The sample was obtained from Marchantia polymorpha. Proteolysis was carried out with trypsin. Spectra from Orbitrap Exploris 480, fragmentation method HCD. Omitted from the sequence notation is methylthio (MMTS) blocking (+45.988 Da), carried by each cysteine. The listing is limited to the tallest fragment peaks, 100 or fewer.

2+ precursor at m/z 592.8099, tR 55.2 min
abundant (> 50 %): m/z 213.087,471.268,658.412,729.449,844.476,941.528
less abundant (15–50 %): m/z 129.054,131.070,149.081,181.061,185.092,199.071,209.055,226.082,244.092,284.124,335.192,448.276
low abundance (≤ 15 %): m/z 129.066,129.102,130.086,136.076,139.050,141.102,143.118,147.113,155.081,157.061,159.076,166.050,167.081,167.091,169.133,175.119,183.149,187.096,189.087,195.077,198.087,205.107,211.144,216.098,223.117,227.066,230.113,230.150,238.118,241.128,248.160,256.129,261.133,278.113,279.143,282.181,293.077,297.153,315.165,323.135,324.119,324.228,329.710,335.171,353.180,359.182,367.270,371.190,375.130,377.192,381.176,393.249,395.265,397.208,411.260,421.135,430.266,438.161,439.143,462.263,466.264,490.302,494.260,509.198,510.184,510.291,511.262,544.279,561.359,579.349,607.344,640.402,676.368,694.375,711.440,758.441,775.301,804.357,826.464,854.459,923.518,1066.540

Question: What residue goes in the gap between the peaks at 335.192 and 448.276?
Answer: The gap comes to 113.084. The residue that fits is leucine or isoleucine (L/I), residue mass 113.084.

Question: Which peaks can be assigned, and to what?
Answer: 129.102 -> y1-18, 130.086 -> y1-17, 147.113 -> y1, 183.149 -> int(PL-28), 185.092 -> int(PD-28), 189.087 -> int(ST), 211.144 -> int(PL), 213.087 -> int(PD), 216.098 -> a2, 226.082 -> b2-18, 227.066 -> b2-17, 230.150 -> y2-18, 244.092 -> b2, 248.160 -> y2, 282.181 -> int(APL), 284.124 -> int(PDA), 323.135 -> b3-18, 324.119 -> b3-17, 324.228 -> int(PLL), 329.710 -> y6^2, 335.192 -> y3, 381.176 -> int(PDAP), 395.265 -> int(APLL), 397.208 -> int(DAPL), 411.260 -> int(PLLS), 430.266 -> y4-18, 438.161 -> b4-18, 439.143 -> b4-17, 448.276 -> y4, 462.263 -> y9-18^2, 471.268 -> y9^2, 494.260 -> int(PDAPL), 509.198 -> b5-18, 510.184 -> b5-17, 561.359 -> y5, 607.344 -> int(PDAPLL), 640.402 -> y6-18, 658.412 -> y6, 711.440 -> y7-18, 729.449 -> y7, 826.464 -> y8-18, 844.476 -> y8, 923.518 -> y9-18, 941.528 -> y9

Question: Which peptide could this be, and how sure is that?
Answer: ENPDAPLLSTK (confidence 0.99)